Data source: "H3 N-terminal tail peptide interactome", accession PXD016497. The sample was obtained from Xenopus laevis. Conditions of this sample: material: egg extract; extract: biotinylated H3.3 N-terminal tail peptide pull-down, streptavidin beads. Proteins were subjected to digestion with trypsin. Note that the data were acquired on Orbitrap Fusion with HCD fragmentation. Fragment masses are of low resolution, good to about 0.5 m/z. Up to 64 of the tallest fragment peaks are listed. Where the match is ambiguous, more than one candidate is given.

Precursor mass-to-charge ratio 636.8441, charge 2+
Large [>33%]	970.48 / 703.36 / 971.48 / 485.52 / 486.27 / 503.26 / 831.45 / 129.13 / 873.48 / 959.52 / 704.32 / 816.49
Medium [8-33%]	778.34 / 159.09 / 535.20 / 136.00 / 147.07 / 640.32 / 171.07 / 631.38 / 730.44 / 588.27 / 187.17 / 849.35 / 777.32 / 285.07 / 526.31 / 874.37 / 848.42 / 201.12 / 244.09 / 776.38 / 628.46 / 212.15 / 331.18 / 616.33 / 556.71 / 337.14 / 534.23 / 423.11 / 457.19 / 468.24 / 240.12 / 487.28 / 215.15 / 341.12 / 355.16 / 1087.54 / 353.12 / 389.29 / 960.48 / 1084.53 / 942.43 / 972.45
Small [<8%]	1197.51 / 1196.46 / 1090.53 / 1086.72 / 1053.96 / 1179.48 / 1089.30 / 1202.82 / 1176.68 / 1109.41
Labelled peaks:
- y1 +K, 147.07
- y3 +IA, 331.18
- y5 +GD, 503.26
- y6 +I, 616.33
- y7 +S, 703.36
- y8 +I, 816.49
- y9 +G, 873.48
- y10 +P, 970.48
- y11 +N, 1084.53
- b5, 457.19
- b10, 942.43
- y1-H2O, 129.13
- y2-NH3, 201.12
- b2-H2O, 171.07
- b3-H2O, 285.07
- b7-NH3, 640.32
- b12-NH3, 1109.41
- y10^2 or y5-NH3, 486.27
- y7+i, 704.32
- y9+i, 874.37
- y10+i, 971.48
Peptide: STNPGISIGDIAK (99%)
Chemical formula: C54H93N15O20; Theoretical neutral mass: 1271.6721 Da; Backbone bonds with an ion: 9 of 12; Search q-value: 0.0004; Protein match: High mobility group protein B3 (hmgb3.S, A0A8J1LM83); Residues: 126-138